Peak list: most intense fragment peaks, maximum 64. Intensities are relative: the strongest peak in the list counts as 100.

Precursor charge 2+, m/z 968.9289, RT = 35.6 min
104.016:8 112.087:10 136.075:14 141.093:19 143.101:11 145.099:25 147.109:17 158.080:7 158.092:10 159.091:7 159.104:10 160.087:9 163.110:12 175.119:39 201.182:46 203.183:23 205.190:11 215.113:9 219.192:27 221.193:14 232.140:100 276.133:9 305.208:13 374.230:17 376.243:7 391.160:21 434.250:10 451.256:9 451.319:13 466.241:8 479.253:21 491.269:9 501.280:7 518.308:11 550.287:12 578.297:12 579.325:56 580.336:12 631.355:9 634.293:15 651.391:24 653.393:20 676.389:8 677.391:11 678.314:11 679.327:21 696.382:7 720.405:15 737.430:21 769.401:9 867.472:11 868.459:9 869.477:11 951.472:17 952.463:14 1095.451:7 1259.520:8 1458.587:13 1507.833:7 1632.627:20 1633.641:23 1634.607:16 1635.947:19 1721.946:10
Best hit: [iTRAQ8plex]-C[Propionamide]AEYTAC[Carbamidomethyl]EWTDGR (confidence 90%)
Calculated monoisotopic mass: 1935.8398 Da
Error: +1.8 ppm
Bond coverage: 7 of 12
Observed mass: 1935.843 Da
Identified fragments:
  175.119 y1
  232.140 y2
  634.293 y5
  1095.451 y9
  1458.587 y12
  479.253 b1
  550.287 b2
  679.327 b3
  158.092 y1-NH3
  215.113 y2-NH3
  451.256 a1
  112.087 imm(R-NH3)
  136.075 imm(Y)
  159.091 imm(W)

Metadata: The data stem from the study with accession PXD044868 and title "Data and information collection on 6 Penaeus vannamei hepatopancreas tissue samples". Origin (species): Penaeus vannamei. Experimental condition: material: hepatopancreas; treatment: white spot syndrome virus infection; time: 12 h post infection. Digested with trypsin. Acquisition instrument: Q Exactive HF.